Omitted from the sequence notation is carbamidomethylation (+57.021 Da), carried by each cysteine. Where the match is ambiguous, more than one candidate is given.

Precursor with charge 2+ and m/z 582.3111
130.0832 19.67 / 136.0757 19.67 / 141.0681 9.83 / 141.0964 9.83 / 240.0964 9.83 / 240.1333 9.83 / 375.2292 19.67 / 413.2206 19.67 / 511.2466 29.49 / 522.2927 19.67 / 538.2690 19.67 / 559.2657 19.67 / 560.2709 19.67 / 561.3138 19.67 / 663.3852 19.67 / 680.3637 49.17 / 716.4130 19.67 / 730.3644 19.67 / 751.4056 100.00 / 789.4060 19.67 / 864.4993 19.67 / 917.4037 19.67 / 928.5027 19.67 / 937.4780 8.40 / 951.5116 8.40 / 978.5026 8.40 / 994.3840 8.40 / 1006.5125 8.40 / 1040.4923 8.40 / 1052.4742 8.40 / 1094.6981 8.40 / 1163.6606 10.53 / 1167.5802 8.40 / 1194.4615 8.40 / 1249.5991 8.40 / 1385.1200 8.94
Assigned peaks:
375.23 → y3 +LSR
522.29 → y4 +F
680.36 → y6 +TG
751.41 → y7 +A
864.50 → y8 +L
413.22 → b4
561.31 → y5-H2O
538.27 → y10-NH3²⁺
Top candidate: ANNLATGFLSR
Conf.: 90%
PTMs: none; Molecular formula: C50H82N16O16; Error: -1.6 ppm; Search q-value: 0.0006; Precursor neutral mass: 1162.608 Da

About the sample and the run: Sample details: organism: Schwanniomyces etchellsii; strain: CECT 11406; material: yeast cells. Protein cleavage by trypsin. The measurements were made on TripleTOF 6600+.